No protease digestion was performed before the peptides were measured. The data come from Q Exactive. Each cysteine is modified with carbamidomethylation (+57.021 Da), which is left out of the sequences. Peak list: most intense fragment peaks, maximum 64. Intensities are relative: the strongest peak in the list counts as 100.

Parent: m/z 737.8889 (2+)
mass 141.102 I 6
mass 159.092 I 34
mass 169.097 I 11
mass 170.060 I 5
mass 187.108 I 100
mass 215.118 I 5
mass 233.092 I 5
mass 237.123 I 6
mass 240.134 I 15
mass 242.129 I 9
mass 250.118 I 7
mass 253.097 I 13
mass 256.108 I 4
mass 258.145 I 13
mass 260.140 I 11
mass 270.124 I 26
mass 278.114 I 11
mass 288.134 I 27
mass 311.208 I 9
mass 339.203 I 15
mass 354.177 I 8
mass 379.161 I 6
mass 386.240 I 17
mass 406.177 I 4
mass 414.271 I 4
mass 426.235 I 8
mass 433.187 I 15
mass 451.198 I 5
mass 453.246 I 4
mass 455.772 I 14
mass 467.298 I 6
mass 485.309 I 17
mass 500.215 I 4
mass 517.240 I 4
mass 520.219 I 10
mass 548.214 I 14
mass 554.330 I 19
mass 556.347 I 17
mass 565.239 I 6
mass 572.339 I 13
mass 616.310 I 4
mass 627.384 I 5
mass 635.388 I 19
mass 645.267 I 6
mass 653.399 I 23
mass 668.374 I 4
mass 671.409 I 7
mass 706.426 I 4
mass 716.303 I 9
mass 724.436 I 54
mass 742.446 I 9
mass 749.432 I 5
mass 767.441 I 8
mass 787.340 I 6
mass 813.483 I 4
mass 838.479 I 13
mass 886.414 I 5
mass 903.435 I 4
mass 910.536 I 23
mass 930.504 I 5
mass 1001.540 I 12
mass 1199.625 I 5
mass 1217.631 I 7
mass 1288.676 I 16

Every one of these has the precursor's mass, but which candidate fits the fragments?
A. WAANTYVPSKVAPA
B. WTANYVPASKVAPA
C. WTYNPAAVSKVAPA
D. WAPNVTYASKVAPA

Candidate C: WTYNPAAVSKVAPA. Matched b and y ions: 7 for A, 8 for B, 15 for C and 7 for D.

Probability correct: 99%
Peaks accounted for:
y2 187.11
y8-H2O 724.44
imm W 159.09
b2 288.13
b2-H2O 270.12
y7-H2O 653.40
y10 910.54
y6-H2O 554.33
y5 485.31
int(AVSK) 386.24
b12 1288.68
y3-H2O 240.13
y4-H2O 339.20
b3-H2O 433.19
y10++ 455.77
b4-NH3 548.21
y3 258.15
y6 572.34
int(YN) 278.11
a2 260.14
y2-H2O 169.10
b6-NH3 716.30
y8 742.45
int(NPAA) 354.18
int(PAAVS) 426.24
y7 671.41
b11 1217.63
int(YN-CO) 250.12
b7-NH3 787.34
b4 565.24
b5-NH3 645.27
int(TYN) 379.16
b8-NH3 886.41
b11-H2O 1199.63
b3 451.20
int(VSKV) 414.27
y9 813.48
b8 903.44